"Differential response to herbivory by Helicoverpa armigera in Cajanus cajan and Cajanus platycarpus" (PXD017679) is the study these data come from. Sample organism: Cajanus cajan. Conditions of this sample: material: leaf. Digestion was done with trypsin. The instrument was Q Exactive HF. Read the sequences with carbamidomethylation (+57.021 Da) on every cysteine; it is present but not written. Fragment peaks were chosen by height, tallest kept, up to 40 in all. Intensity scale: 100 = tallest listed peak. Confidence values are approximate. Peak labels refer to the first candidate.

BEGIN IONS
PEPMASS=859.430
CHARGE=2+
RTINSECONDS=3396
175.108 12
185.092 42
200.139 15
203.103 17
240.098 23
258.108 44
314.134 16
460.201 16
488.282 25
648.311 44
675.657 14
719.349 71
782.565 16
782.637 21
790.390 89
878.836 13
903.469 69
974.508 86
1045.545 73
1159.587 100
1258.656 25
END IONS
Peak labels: 488.282 [y4], 648.311 [y5], 719.349 [y6], 790.390 [y7], 903.469 [y8], 974.508 [y9], 1045.545 [y10], 1159.587 [y11], 1258.656 [y12], 203.103 [b2], 460.201 [b4], 185.092 [b2-H2O], 314.134 [b3-H2O], 175.108 [a2], 240.098 [internal-EQ-H2O], 258.108 [internal-EQ]
Shortlist:
- TTEQVNAALAACNNLK: high
Molecular formula: C70H120N22O26S
Monoisotopic mass: 1716.8465 Da
Intensity explained: 90%
Cleavages seen: 10 of 15
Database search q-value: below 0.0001
Species: Cajanus cajan
Neutral mass: 1716.845 Da